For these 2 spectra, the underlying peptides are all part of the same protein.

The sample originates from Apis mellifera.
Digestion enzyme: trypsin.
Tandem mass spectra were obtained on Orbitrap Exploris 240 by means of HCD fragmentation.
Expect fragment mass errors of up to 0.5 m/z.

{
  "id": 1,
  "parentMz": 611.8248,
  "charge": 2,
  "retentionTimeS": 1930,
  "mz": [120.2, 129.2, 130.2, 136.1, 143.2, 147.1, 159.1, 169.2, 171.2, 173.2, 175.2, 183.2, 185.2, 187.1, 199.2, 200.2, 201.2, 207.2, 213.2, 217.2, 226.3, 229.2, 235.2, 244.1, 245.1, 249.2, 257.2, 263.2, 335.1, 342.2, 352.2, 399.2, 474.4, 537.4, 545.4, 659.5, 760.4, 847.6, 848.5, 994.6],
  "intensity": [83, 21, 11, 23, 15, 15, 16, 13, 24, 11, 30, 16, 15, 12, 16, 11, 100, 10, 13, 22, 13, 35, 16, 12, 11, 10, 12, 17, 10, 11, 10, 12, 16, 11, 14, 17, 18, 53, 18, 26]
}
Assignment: DLFSTNASIVR
How sure: 99%
What each peak is: 120.2 (imm(F)), 175.2 (y1), 201.2 (a2), 229.2 (b2), 257.2 (y2-NH3), 474.4 (y4), 545.4 (y5), 659.5 (y6), 760.4 (y7), 847.6 (y8), 848.5 (y8 isotope), 994.6 (y9)

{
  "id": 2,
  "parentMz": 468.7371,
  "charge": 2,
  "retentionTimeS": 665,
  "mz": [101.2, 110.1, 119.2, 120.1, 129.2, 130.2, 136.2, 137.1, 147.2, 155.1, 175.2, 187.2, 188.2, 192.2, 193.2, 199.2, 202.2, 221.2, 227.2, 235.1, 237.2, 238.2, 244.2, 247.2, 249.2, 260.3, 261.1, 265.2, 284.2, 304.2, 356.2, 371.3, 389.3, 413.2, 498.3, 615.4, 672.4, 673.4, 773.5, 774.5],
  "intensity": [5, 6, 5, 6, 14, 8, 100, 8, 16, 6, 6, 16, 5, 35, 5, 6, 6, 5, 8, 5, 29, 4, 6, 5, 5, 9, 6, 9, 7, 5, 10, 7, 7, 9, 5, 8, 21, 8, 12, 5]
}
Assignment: YTGPEELK
How sure: 99%
What each peak is: 129.2 (y1-H2O), 147.2 (y1), 237.2 (a2), 247.2 (b2-H2O), 260.3 (y2), 265.2 (b2), 304.2 (b3-H2O), 371.3 (y3-H2O), 389.3 (y3), 615.4 (y5), 672.4 (y6), 673.4 (y6 isotope), 773.5 (y7), 774.5 (y7 isotope)

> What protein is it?
Malate dehydrogenase (408950, A0A7M7R6T1).

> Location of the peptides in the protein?
YTGPEELK (83-90), DLFSTNASIVR (115-125).

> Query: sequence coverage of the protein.
The peptides cover 19 of the 338 residues, i.e. 6%.